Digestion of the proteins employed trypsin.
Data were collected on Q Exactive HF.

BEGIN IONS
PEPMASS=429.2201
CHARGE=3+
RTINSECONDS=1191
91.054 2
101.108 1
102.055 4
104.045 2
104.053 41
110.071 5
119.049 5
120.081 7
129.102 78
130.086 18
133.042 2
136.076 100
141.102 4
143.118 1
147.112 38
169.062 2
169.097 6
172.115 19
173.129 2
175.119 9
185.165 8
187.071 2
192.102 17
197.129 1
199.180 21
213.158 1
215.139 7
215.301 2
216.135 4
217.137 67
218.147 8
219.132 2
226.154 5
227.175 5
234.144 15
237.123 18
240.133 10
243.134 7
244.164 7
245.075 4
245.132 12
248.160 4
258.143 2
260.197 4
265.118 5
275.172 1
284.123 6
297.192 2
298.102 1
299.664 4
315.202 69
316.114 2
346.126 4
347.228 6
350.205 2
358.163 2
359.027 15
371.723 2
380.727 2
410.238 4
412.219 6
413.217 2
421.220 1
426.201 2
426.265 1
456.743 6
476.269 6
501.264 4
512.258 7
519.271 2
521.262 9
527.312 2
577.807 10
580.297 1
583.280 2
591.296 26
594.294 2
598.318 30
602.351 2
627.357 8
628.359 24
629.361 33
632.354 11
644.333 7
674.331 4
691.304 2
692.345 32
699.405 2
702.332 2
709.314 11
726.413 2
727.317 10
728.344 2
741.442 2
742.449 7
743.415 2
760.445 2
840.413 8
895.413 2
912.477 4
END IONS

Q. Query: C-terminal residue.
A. That is lysine (K).

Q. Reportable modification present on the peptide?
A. No, nothing to report.

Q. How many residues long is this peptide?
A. 12 residues long.

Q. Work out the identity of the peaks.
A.
- 147.112: y1
- 218.147: y2
- 315.202: y3
- 501.264: y5
- 598.318: y6
- 299.664: y6++
- 726.413: y7
- 912.477: y9
- 456.743: y9++
- 521.262: y10++
- 577.807: y11++
- 245.132: b2
- 129.102: y1-H2O
- 130.086: y1-NH3
- 297.192: y3-H2O
- 412.219: y4-H2O
- 512.258: y10-H2O++
- 217.137: a2
- 284.123: internal PAD
- 298.102: internal EGE-H2O
- 316.114: internal EGE
- 101.108: imm K
- 102.055: imm E
- 104.053: imm M

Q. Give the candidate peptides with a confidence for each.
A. MLEGEKPADPAK
Confidence: 0.99
Another precursor seems to contribute: YTDELSK (2+, m/z 428.21): y2 234.144, b2 265.118, y3 347.228, y4 476.269, y5 591.296, y6 692.345